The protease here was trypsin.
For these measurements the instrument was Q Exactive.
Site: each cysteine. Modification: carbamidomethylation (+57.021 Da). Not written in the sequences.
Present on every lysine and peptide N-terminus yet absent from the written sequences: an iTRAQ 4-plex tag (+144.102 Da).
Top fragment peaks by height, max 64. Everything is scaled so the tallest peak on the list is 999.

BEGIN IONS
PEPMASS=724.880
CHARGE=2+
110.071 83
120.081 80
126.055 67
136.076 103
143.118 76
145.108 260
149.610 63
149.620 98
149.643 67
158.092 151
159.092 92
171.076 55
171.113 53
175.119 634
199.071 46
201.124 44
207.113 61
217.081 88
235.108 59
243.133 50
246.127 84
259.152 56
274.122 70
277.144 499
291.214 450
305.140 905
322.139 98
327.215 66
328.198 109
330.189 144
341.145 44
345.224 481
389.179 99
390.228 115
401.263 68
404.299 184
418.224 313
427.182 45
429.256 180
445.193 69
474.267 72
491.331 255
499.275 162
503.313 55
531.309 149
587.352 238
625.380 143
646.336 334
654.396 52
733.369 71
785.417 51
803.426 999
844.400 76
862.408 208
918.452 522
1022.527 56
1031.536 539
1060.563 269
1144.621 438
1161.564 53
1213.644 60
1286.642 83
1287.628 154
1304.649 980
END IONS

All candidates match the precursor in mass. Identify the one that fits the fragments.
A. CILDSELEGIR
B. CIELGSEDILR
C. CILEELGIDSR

Answer: A (CILDSELEGIR). Matched b and y ions: 15 for A, 6 for B and 7 for C.

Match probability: 0.99
Interpreted peaks:
internal-GI-28: 143.12
whole tag: 145.11
y1-17: 158.09
internal-GI: 171.11
y1: 175.12
internal-SE-18: 199.07
internal-SE: 217.08
internal-EL: 243.13
a1: 277.14
b1: 305.14
y3-18: 327.22
y3-17: 328.20
y3: 345.22
a2: 390.23
b2: 418.22
internal-LDSE: 445.19
y4: 474.27
a3: 503.31
b3: 531.31
y5: 587.35
b4: 646.34
b5: 733.37
y7-18: 785.42
y7: 803.43
b6-18: 844.40
b6: 862.41
y8: 918.45
y9: 1031.54
y10: 1144.62
b9: 1161.56